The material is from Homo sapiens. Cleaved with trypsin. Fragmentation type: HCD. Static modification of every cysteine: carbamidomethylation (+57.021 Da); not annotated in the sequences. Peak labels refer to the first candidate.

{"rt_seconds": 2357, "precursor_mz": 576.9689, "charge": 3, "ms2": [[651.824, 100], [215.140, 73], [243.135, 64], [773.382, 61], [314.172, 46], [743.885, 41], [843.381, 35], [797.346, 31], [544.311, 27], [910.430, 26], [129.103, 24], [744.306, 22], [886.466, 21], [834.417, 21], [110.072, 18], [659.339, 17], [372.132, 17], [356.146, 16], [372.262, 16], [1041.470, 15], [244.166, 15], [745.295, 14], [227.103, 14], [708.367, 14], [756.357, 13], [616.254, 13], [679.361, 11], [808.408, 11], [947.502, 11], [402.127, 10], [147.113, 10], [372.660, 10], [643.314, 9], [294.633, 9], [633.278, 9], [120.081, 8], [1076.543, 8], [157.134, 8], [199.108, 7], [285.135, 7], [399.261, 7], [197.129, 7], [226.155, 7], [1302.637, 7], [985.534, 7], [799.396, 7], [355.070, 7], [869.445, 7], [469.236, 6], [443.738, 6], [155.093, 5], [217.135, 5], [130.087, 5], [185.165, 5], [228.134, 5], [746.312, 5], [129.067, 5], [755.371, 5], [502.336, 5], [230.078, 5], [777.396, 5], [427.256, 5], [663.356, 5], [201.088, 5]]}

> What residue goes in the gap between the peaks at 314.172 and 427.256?
The residue mass of leucine or isoleucine (L/I) is 113.084, which matches the gap of 113.084.

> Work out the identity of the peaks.
651.824 y12++, 215.140 a2+, 243.135 b2+, 314.172 b3+, 743.885 y14++, 129.103 y1-H2O+, 834.417 y8+, 356.146 internal-PEE, 227.103 internal-PE, 708.367 y13++, 808.408 y15++, 947.502 y9+, 147.113 y1+, 643.314 y12-NH3++, 1076.543 y10+, 199.108 internal-PE-CO, 399.261 a4+, 1302.637 y12+, 799.396 y15-H2O++, 130.087 y1-NH3+, 228.134 internal-GGL, 502.336 y5+, 777.396 y7+, 427.256 b4+, 201.088 internal-EA

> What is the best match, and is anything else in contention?
LEALPEELGN[Deamidated]CGGLKK, probability 0.99

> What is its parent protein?
Volume-regulated anion channel subunit LRRC8E (LRRC8E, Q6NSJ5), residues 757 to 772.